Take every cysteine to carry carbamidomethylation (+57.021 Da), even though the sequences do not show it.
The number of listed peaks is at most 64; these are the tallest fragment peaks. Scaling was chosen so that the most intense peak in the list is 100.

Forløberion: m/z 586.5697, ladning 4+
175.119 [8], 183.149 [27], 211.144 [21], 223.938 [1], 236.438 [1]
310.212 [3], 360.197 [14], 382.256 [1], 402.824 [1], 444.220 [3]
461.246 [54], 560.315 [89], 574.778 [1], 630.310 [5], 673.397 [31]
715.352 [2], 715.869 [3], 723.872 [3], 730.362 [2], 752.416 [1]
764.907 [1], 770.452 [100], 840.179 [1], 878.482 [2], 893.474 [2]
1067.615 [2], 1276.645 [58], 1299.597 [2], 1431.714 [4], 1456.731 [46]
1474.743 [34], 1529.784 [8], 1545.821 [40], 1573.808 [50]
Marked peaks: y(1) at 175.119; y(3) at 360.197; y(4) at 461.246; y(5) at 560.315; y(6) at 673.397; y(7) at 770.452; y(10) at 1067.615; b(3) at 382.256; b(10) at 1276.645; b(12) at 1474.743; b(13) at 1573.808; y(4)-NH3 at 444.220; b(10)-NH3++ at 630.310; b(12)-H2O at 1456.731; a(13) at 1545.821; int PL-CO at 183.149; int PL at 211.144; int VPL at 310.212
Suggested sequence: KPRPYAERYDPTVPLVTGQR, probability 0.90
Chemical formula: C105H167N31O30 | Monoisotopic mass: 2342.2495 Da | Share of listed intensity explained: 94% | Backbone bonds with an ion: 9 of 19 | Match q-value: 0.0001 | Protein match: A-type ATP synthase subunit A (atpA, A0A060HN08) | Taxon: Nitrososphaera viennensis | Neutral mass: 2342.250 Da

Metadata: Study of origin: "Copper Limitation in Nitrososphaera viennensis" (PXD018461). Species of origin: Nitrososphaera viennensis EN76. Experimental condition: strain: EN76; material: cells; treatment: copper limitation (TETA chelator); time: 13 days; extract: TRIzol protein extract. Enzymatic digestion was performed using trypsin. Run on Q Exactive Plus. Processing: isotope clusters collapsed and converted to charge 1; other peaks left as measured.